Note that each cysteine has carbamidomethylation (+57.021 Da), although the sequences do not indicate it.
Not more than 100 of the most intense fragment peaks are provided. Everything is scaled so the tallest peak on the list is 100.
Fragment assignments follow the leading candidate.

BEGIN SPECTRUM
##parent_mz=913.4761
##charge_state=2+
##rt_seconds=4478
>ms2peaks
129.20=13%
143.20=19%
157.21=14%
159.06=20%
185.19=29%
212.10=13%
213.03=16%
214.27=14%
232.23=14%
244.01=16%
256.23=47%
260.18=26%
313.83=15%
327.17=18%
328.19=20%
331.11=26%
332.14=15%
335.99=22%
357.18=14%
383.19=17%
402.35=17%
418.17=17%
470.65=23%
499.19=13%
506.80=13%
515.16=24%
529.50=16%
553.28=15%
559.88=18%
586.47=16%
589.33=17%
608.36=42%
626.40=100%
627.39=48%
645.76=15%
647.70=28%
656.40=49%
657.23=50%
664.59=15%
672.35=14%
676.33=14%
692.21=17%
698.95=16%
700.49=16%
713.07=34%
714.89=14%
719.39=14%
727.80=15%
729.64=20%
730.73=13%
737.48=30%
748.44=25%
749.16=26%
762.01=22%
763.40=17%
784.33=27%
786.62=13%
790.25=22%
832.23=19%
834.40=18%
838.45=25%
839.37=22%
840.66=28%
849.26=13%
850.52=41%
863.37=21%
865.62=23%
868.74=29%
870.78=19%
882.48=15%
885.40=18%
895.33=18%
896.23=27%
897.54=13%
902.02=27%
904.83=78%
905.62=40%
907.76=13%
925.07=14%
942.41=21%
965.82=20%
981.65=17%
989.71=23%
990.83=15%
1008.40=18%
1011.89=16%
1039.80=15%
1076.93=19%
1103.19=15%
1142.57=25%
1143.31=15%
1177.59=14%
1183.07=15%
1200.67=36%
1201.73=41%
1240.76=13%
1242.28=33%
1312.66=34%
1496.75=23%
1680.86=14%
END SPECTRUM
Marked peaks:
y2+ 260.18
y3+ 331.11
y4+ 402.35
y5+ 515.16
y6+ 586.47
y7+ 657.23
y12+ 1200.67
b5+ 626.40
b7+ 838.45
b12++ 656.40
b13++ 713.07
y1-H2O+ 129.20
b5-H2O+ 608.36
prec-H2O++ 904.83
b5+ M+1 627.39
Candidates, best first:
1) ERQPDPDSPFAALAALK (confident, 99%)
Mods: none | Calculated mass: 1824.9370 Da | Precursor mass error: +0.3 ppm | Explained intensity: 26% | Species: Methylorubrum extorquens | Order not fixed by the main ion series: E1-D5, P6-D7, S8-F10, L16-K17

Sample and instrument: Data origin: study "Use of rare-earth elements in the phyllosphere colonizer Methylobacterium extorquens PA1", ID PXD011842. The material is from Methylorubrum extorquens PA1. Experimental condition: strain: PA1; material: bacterial cells. For digestion, trypsin was used. Fragment spectra were generated by HCD and measured on Orbitrap Fusion. Low-resolution MS/MS; allow 0.5 m/z on fragment masses.